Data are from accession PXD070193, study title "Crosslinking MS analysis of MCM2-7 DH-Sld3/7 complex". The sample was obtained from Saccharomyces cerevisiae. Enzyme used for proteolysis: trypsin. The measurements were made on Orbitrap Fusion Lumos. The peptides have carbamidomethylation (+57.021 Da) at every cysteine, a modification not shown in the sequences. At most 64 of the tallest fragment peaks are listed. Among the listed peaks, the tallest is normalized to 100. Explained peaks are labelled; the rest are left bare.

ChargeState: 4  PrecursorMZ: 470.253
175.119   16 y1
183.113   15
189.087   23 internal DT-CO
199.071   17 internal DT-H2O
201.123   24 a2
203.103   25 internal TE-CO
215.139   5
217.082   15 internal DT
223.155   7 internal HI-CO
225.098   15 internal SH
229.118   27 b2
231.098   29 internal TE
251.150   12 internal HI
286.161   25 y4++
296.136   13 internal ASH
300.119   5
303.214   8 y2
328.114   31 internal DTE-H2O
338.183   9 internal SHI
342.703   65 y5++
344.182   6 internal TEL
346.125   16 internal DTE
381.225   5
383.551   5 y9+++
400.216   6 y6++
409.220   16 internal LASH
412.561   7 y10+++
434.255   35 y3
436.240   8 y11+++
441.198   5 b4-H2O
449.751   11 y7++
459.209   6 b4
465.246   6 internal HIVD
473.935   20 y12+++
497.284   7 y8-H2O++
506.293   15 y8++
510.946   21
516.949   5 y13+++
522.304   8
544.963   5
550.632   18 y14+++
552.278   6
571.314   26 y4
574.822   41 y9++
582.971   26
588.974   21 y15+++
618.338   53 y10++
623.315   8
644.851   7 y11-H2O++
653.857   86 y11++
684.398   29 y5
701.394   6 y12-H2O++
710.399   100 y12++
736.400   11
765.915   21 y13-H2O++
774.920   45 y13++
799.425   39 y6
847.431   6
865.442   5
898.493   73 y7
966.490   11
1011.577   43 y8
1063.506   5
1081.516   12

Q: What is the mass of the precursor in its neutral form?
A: Mass (neutral) 1876.983 Da, computed as (m/z − 1.00728) × 4.

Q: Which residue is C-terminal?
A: Arginine, written R.

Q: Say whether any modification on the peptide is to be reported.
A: Nope.

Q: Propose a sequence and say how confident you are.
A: IDTELASHIVDLHMKR, 99%

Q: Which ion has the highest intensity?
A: m/z 710.399 is assigned as y12++, that is, the last 12 residues (LASHIVDLHMKR), charge 2+.